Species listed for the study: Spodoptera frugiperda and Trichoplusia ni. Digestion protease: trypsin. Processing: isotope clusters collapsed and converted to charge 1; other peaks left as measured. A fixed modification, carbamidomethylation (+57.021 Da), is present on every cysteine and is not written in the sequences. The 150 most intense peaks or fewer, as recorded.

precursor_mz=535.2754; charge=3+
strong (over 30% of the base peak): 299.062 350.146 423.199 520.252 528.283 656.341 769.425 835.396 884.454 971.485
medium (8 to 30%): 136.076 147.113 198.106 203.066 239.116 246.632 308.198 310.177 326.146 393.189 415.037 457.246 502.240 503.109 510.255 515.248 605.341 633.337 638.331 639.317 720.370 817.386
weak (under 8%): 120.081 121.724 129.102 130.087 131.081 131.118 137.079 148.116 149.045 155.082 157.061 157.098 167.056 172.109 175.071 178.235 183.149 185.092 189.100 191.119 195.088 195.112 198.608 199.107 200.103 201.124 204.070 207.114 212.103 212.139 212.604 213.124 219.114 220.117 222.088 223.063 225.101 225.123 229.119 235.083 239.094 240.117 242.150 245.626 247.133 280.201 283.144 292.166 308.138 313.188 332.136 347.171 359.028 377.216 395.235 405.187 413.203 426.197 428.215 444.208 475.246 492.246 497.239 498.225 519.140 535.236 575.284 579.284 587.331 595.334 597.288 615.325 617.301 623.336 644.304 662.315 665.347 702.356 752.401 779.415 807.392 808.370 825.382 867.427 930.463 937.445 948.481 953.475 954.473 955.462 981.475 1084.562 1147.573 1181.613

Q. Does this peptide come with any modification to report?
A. No, none to report.

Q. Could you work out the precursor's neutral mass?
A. The value is 1602.804 Da, the product of (m/z − 1.00728) and 3.

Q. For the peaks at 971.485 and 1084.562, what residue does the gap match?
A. The gap comes to 113.077. The residue that fits is leucine or isoleucine (L/I), residue mass 113.084.

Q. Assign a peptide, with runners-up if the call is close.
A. {"THSPPISDLQAFYK": "very likely, 95%"}

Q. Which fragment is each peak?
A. F immonium (120.081) | y1-H2O (129.102) | y1-NH3 (130.087) | Y immonium (136.076) | Y immonium iso1 (137.079) | y1 (147.113) | y1 iso1 (148.116) | SP-CO internal (157.098) | QA-CO internal (172.109) | SD-CO internal (175.071) | SP internal (185.092) | AF-CO internal (191.119) | PP internal (195.112) | QA internal (200.103) | IS internal (201.124) | SD internal (203.066) | SD internal iso1 (204.070) | b4++ (212.103) | b4++ iso1 (212.604) | AF internal (219.114) | AF internal iso1 (220.117) | DL internal (229.119) | b2 (239.116) | b2 iso1 (240.117) | LQ internal (242.150) | y2-H2O (292.166) | b3-H2O (308.138) | PPI internal (308.198) | y2 (310.177) | LQA internal (313.188) | b3 (326.146) | QAF internal (347.171) | b4-H2O (405.187) | PISD internal (413.203) | b4 (423.199) | DLQA internal (428.215) | SDLQ internal (444.208) | y3 (457.246) | b5-H2O (502.240) | PPISD internal (510.255) | b5 (520.252) | y4 (528.283) | a6 (605.341) | b6-H2O (615.325) | b6 (633.337) | y5-NH3 (639.317) | y5 (656.341) | b7-H2O (702.356) | b7 (720.370) | y6-NH3 (752.401) | y6 (769.425) | b8-H2O (817.386) | b8 (835.396) | y7-NH3 (867.427) | y7 (884.454) | b9-H2O (930.463) | b9 (948.481) | y8-H2O (953.475) | y8-H2O iso1 (954.473) | y8 (971.485) | y9 (1084.562) | b11 (1147.573) | y10 (1181.613)